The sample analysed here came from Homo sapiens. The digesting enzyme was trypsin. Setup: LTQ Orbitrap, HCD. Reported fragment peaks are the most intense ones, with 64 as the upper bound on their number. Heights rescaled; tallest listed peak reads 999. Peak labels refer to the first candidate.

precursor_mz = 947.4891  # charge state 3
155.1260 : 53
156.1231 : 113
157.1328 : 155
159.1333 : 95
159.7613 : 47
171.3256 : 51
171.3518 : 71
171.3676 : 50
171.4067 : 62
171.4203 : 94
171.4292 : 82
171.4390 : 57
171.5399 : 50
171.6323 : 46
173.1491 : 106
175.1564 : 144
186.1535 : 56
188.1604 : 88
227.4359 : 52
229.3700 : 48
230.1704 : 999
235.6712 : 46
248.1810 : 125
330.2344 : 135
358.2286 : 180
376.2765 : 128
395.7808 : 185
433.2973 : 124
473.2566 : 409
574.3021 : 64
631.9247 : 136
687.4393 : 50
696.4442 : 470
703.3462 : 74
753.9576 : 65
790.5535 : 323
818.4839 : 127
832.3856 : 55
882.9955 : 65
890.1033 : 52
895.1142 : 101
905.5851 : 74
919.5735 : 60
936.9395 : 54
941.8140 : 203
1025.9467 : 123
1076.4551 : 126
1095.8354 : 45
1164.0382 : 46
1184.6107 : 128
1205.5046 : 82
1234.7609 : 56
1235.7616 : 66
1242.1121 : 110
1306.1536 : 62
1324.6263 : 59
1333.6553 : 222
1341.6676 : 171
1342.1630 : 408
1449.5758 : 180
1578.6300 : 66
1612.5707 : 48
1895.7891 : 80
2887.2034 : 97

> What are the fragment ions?
376.2765 = y1+ | 433.2973 = y2+ | 790.5535 = y3+ | 395.7808 = y3++ | 905.5851 = y4+ | 631.9247 = y5++ | 696.4442 = y6++ | 753.9576 = y7++ | 818.4839 = y8++ | 882.9955 = y9++ | 1184.6107 = y14++ | 1242.1121 = y15++ | 358.2286 = b1+ | 473.2566 = b2+ | 574.3021 = b3+ | 703.3462 = b4+ | 832.3856 = b5+ | 1076.4551 = b7+ | 1205.5046 = b8+ | 1449.5758 = b10+ | 1578.6300 = b11+ | 1025.9467 = b13++ | 687.4393 = y6-H2O++ | 330.2344 = a1+ | 941.8140 = prec-NH3+++ | 230.1704 = cleaved tag

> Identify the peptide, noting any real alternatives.
(+229.16)-QDTEEDEEEDEK(+229.16)DK(+229.16)GK(+229.16)
Posterior probability: 99%

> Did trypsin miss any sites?
2 left uncut: after K12 and K14.